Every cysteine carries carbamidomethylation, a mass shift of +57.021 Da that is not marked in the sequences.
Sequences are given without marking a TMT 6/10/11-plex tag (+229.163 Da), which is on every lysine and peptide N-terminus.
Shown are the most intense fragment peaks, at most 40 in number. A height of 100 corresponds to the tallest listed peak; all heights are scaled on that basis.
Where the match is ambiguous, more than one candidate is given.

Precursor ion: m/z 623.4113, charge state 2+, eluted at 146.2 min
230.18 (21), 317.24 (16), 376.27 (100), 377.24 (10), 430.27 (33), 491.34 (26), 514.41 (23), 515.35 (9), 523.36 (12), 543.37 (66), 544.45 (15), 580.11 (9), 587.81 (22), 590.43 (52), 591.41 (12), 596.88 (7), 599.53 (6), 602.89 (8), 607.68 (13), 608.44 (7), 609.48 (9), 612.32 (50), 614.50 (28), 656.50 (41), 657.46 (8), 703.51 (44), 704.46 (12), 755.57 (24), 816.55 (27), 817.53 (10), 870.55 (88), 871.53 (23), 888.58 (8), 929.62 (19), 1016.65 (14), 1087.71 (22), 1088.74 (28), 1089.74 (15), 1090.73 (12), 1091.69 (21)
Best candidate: SILVLDK (prob. 0.70); or SILLVDK (prob. 0.25)
Measured neutral mass: 1244.808 Da
Assignments, assuming the first:
230.18 21 ?
317.24 16 b1
376.27 100 y1
377.24 10 y1 iso1
430.27 33 b2
491.34 26 y2
514.41 23 ?
515.35 9 ?
523.36 12 ?
543.37 66 b3
544.45 15 b3 iso1
580.11 9 ?
587.81 22 ?
590.43 52 ?
591.41 12 ?
596.88 7 ?
599.53 6 ?
602.89 8 ?
607.68 13 ?
608.44 7 ?
609.48 9 ?
612.32 50 ?
614.50 28 precursor-H2O^2+
656.50 41 ?
657.46 8 ?
703.51 44 y4
704.46 12 y4 iso1
755.57 24 b5
816.55 27 y5
817.53 10 y5 iso1
870.55 88 b6
871.53 23 b6 iso1
888.58 8 ?
929.62 19 y6
1016.65 14 ?
1087.71 22 ?
1088.74 28 ?
1089.74 15 ?
1090.73 12 ?
1091.69 21 ?

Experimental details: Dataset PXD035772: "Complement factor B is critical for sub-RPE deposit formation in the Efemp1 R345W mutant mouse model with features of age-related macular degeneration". Sampled organism(s): Mus musculus. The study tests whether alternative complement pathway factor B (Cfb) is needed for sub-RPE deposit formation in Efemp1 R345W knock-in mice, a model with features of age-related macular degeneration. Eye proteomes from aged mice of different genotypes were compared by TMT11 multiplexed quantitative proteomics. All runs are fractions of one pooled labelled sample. The protein sample was treated with trypsin for digestion. Instrument: Orbitrap Fusion Lumos (fragmentation by CID). MS2 resolution: low (0.5 m/z tolerance).